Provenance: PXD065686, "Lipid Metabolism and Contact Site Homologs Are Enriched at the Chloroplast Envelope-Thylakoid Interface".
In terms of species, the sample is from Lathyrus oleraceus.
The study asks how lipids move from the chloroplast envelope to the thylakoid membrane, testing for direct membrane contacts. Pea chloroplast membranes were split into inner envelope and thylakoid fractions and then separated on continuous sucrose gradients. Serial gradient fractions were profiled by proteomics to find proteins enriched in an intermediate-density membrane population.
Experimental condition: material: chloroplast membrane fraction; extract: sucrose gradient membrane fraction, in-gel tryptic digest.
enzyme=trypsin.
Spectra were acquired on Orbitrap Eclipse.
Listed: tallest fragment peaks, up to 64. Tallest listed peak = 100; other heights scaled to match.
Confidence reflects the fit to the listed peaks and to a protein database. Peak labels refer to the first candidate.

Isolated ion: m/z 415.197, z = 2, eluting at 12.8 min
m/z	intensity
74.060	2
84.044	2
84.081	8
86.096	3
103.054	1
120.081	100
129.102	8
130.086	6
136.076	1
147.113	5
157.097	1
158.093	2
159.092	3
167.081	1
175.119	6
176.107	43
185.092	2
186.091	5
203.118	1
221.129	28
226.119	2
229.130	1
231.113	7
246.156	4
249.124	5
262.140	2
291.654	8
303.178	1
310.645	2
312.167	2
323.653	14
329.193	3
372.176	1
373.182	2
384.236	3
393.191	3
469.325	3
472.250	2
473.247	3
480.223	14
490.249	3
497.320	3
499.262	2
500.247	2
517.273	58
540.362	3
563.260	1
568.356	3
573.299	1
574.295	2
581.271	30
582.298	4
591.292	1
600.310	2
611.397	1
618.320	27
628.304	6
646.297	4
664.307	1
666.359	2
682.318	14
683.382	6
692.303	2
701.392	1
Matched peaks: 74.06 [Imm-T], 120.08 [Imm-F], 158.09 [y1-17], 175.12 [y1], 221.13 [a2], 229.13 [y2-17], 231.11 [b2-18], 246.16 [y2], 249.12 [b2], 329.19 [y3-64], 393.19 [y3], 480.22 [y4], 517.27 [y5-64], 563.26 [y5-18], 581.27 [y5], 618.32 [y6-64], 664.31 [y6-18], 682.32 [y6]
Putative peptide: FTTSM(ox)AR 99%
PTMs: oxidation on M5
Calculated mass: 828.3800 Da
Intensity explained: 63%
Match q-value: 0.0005
From protein: Uroporphyrinogen decarboxylase (KIW84_053866, A0A9D4WWA2)
Protein positions: 223-229
Taxon: Pisum sativum
Measured neutral mass: 828.379 Da
Order not fixed by the main ion series: none
Looks chimeric with: RVQLADK [z=2] - 147.11 [y1], 262.14 [y2], 384.24 [b3], 497.32 [b4], 568.36 [b5], 683.38 [b6]